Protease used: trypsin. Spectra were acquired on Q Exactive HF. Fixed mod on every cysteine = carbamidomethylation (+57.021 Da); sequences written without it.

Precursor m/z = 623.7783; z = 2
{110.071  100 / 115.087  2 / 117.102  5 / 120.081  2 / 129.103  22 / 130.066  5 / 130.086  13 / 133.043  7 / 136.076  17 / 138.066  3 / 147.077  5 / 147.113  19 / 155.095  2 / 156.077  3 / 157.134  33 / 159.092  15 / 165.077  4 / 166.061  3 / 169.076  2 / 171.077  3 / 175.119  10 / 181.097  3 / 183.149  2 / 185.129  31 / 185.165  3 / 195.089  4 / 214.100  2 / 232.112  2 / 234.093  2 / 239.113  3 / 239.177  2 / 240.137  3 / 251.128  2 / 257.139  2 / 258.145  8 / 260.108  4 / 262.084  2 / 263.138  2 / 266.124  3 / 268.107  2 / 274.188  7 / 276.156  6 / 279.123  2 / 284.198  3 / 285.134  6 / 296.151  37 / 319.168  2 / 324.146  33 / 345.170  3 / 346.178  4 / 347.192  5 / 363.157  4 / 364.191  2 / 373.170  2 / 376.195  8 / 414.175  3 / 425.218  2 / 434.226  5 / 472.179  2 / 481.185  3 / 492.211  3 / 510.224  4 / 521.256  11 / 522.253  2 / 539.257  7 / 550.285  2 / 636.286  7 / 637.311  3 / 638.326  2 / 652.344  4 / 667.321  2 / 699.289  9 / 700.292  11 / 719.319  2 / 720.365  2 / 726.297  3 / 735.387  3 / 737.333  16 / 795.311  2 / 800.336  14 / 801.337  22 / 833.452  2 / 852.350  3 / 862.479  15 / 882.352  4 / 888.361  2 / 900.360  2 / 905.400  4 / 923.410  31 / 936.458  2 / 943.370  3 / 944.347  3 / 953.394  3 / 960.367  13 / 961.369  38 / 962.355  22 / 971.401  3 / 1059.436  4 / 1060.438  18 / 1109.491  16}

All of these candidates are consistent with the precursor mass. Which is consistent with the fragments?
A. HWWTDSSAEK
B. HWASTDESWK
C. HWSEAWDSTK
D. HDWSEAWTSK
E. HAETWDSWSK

A, HWWTDSSAEK. Looking at matched b and y ions, we get 14 for A, 5 for B, 4 for C, 3 for D and 3 for E.

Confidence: confident
Peak labels: 147.113: y1+; 276.156: y2+; 347.192: y3+; 434.226: y4+; 521.256: y5+; 636.286: y6+; 737.333: y7+; 923.410: y8+; 1109.491: y9+; 324.146: b2+; 510.224: b3+; 726.297: b5+; 900.360: b7+; 971.401: b8+; 129.103: y1-H2O+; 130.086: y1-NH3+; 258.145: y2-H2O+; 719.319: y7-H2O+; 905.400: y8-H2O+; 492.211: b3-H2O+; 882.352: b7-H2O+; 953.394: b8-H2O+; 296.151: a2+; 110.071: Imm-H; 159.092: Imm-W